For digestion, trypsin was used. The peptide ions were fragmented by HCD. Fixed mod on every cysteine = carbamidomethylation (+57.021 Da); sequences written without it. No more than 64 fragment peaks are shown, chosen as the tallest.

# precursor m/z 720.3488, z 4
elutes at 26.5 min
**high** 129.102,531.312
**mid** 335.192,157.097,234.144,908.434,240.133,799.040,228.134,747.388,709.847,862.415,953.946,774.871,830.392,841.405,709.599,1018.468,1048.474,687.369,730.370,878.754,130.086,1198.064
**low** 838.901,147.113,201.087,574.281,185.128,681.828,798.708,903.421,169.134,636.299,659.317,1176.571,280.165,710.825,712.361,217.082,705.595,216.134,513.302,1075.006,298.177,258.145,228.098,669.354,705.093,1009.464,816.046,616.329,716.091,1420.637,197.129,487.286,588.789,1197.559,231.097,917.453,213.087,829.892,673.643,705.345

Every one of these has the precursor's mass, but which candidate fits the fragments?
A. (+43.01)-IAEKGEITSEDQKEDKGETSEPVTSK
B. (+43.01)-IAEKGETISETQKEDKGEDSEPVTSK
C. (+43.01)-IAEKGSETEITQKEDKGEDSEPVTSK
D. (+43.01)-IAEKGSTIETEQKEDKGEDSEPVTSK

(+43.01)-IAEKGSTIETEQKEDKGEDSEPVTSK, labeled D.

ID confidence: 99%
Fragment assignments:
129.10  a1
130.09  y1-NH3
147.11  y1
157.10  b1
169.13  internal PV-CO
197.13  internal PV
201.09  internal AE
213.09  internal ET-H2O
216.13  y2-H2O
217.08  internal SE
228.13  b2
231.10  internal ET
234.14  y2
240.13  internal EK-H2O
258.15  internal EK
280.17  internal PVT-H2O
298.18  internal PVT
335.19  y3
513.30  y5-H2O
531.31  y5
588.79  y11(2+)
636.30  y17(3+)
710.83  y13(2+)
712.36  b7-H2O
716.09  precursor-NH3(4+)
730.37  b7
747.39  y7
774.87  y14(2+)
798.71  y22(3+)
799.04  y22(3+) 13C
829.89  y15-H2O(2+)
830.39  y15-NH3(2+)
838.90  y15(2+)
841.41  y23(3+)
862.42  y8
903.42  y16(2+)
953.95  y17(2+)
1009.46  y18-H2O(2+)
1018.47  y18(2+)
1048.47  y10
1075.01  y19(2+)
1176.57  y11
1197.56  y22(2+)
1198.06  y22(2+) 13C
1420.64  y13